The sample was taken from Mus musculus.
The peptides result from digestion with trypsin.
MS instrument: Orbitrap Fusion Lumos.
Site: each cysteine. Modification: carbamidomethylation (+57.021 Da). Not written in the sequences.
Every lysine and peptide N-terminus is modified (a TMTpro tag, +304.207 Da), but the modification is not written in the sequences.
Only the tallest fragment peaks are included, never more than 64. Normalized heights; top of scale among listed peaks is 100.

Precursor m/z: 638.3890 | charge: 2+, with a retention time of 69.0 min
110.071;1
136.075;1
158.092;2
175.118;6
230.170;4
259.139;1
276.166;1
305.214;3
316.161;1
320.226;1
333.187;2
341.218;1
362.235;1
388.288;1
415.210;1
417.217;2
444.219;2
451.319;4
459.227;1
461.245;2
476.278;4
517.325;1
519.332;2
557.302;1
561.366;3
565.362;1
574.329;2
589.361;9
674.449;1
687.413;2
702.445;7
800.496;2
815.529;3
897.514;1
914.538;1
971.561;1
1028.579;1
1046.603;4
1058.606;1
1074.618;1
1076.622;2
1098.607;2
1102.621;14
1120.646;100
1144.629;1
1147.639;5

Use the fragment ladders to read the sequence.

Charge 2+ and m/z 638.3890 put the neutral mass of the precursor at 1274.763 Da.

We read the y series from the C-terminus, starting from water plus a proton (19.018):
y1 175.118: +156.100 = R
y2 276.166: +101.048 = T
y3 333.187: +57.021 = G
y4 461.245: +128.058 = Q
y5 574.329: +113.084 = L/I
y6 687.413: +113.084 = L/I
y7 800.496: +113.083 = L/I
y8 914.538: +114.042 = N
Last y ion to whole peptide (MH+): 361.23 = G with the terminal +304.21

b ions: N-terminus first, starting mass one proton (1.007):
b1 362.235: +361.228 = G with the terminal +304.21
b2 476.278: +114.043 = N
b3 589.361: +113.083 = L/I
b4 702.445: +113.084 = L/I
b5 815.529: +113.084 = L/I

GNLLLQGTR, calculated mass 1274.763 Da, is the peptide that was matched. The mass differences alone cannot distinguish L from I.

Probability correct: 0.99
Fragment ions: {"y1-NH3": 158.092, "y1": 175.118, "y2-NH3": 259.139, "y2": 276.166, "intact tag": 305.214, "y3-NH3": 316.161, "y3": 333.187, "internal NLL": 341.218, "b1": 362.235, "y4-NH3": 444.219, "y4": 461.245, "b2": 476.278, "y5-NH3": 557.302, "a3": 561.366, "y5": 574.329, "b3": 589.361, "a4": 674.449, "y6": 687.413, "b4": 702.445, "y7": 800.496, "b5": 815.529, "y8-NH3": 897.514, "y8": 914.538}